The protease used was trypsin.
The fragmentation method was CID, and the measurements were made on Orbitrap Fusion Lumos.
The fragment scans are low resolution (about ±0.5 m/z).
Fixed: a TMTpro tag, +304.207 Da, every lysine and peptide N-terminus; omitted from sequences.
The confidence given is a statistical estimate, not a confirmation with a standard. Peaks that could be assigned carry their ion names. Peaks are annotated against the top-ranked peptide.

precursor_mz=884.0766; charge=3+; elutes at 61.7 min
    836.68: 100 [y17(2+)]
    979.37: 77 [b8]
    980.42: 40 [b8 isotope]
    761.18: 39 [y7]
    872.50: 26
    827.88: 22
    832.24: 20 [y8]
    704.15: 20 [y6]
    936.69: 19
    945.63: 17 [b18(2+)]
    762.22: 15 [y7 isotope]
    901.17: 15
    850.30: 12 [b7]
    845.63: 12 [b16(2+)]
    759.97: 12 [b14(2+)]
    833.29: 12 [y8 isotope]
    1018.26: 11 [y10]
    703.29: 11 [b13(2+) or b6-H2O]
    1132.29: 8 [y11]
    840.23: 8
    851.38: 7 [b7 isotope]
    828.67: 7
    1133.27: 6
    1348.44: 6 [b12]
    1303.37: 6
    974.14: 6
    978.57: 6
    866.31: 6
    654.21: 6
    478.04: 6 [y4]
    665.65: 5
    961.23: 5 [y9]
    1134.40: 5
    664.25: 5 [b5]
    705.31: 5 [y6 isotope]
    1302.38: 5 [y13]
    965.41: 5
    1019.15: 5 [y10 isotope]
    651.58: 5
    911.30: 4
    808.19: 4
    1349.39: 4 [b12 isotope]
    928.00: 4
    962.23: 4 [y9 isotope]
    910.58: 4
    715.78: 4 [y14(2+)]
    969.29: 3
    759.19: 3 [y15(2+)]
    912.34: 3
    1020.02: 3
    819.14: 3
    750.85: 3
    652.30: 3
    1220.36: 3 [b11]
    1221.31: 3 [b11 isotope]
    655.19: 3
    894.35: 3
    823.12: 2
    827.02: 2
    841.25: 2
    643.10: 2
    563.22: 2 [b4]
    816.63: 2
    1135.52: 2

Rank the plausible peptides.
SGGGTGEEPGSQGLNGEAGPEDSTR [0.99]